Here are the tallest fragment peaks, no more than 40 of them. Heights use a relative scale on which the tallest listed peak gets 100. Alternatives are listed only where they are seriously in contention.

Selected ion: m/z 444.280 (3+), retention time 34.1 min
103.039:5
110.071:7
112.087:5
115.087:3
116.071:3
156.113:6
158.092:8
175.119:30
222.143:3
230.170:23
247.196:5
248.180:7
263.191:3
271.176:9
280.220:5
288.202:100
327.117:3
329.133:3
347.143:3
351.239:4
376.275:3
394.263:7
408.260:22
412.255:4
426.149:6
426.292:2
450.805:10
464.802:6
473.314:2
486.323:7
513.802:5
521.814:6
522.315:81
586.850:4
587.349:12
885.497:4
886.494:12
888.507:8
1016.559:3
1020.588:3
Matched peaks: y1 +R = 175.119 | y2 +L = 288.202 | b2²⁺ +(tmt)-K(tmt)N = 351.239 | b3²⁺ +N = 408.260 | b4²⁺ +I = 464.802 | b5²⁺ +D = 522.315 | y1-NH3 = 158.092 | y2-NH3 = 271.176 | b5-NH3²⁺ = 513.802 | imm R-NH3 = 112.087 | tag ion = 230.170
Top candidate: (tmt)-K(tmt)NNIDLR - confident
Molecular formula: C52[13C]8H105N15[15N]2O16
Share of listed intensity explained: 66%
Bond coverage: 5 of 6
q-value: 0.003
Residues whose order the peaks leave open: K1-N2

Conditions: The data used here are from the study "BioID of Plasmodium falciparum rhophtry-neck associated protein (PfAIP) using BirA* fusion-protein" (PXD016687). The specimen is from Plasmodium falciparum. The study characterises the rhoptry protein ARO and its interacting protein AIP in Plasmodium falciparum and their role in red blood cell invasion. Proximity biotinylation (DiQ-BioID) was used: parasites expressing PfAIP-2xFKBP-GFP and a mCherry-FRB-BirA* ligase were split into rapalog-treated and untreated cultures, biotinylated proteins were enriched and compared by TMT labelling. Sample details: material: schizont-infected erythrocytes; genotype: PfAIP-2xFKBP-GFP with mCherry-FRB-BirA* ligase; extract: streptavidin enrichment of biotinylated proteins; method: TMT labelling, nanoLC-MS/MS Q Exactive Plus, positive DDA; mixed samples: rapalog-treated and untreated. Digestion: trypsin.